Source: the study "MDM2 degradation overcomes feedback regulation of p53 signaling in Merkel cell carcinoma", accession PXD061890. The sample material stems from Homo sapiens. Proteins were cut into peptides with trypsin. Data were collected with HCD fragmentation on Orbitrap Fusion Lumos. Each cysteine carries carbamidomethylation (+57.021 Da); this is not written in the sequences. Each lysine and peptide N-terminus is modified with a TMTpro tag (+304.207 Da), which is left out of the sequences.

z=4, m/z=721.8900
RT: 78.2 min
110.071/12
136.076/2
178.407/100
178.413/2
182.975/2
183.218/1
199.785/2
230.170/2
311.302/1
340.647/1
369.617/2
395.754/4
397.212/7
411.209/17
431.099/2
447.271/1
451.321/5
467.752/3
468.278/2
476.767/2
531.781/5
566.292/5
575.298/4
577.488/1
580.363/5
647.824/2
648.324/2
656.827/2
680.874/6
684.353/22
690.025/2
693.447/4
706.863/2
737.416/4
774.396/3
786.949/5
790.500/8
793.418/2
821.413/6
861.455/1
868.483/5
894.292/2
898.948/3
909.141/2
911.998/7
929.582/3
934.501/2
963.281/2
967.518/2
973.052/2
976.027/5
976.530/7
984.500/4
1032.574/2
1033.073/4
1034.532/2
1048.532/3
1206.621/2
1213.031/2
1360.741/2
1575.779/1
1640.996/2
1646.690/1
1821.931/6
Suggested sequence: no peptide assigned
Observed mass: 2883.531 Da